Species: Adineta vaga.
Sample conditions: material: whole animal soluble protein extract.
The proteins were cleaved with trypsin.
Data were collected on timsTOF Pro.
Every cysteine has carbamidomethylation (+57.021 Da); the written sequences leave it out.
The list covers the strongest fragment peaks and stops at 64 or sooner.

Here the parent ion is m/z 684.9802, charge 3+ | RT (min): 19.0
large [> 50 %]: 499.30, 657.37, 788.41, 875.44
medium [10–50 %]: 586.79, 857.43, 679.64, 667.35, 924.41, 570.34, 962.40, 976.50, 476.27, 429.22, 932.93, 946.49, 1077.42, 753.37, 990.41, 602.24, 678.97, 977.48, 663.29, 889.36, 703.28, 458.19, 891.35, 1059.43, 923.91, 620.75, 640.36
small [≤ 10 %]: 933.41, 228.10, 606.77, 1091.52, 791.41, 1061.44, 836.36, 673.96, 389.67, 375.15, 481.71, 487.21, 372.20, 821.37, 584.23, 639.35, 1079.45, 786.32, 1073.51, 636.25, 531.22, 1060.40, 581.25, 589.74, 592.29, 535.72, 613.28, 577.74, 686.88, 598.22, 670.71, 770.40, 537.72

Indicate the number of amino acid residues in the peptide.
A total of 19 residues.

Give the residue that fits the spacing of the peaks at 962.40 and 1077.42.
They sit 115.02 apart, and that matches aspartate (D) (residue mass 115.03).

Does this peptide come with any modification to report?
No.

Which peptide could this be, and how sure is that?
* STGETKDDQDTSMSAPVQR (confidence 99%)

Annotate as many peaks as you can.
228.10: b3-H2O, 375.15: b4, 429.22: y8-H2O²⁺, 458.19: b5-H2O, 481.71: b9²⁺, 487.21: internal KDDQ, 499.30: y4, 570.34: y5, 589.74: b11²⁺, 639.35: y6-H2O, 657.37: y6, 678.97: p-H2O³⁺, 770.40: y7-H2O, 788.41: y7, 857.43: y8-H2O, 875.44: y8, 923.91: y17-H2O²⁺, 924.41: y17-NH3²⁺, 932.93: y17²⁺, 962.40: b9, 976.50: y9, 1059.43: b10-H2O, 1060.40: b10-NH3, 1073.51: y10-H2O, 1077.42: b10, 1091.52: y10

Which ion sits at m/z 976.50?
The peak at m/z 976.50 is the ion y9, which here means the last 9 residues (TSMSAPVQR), charge 1+.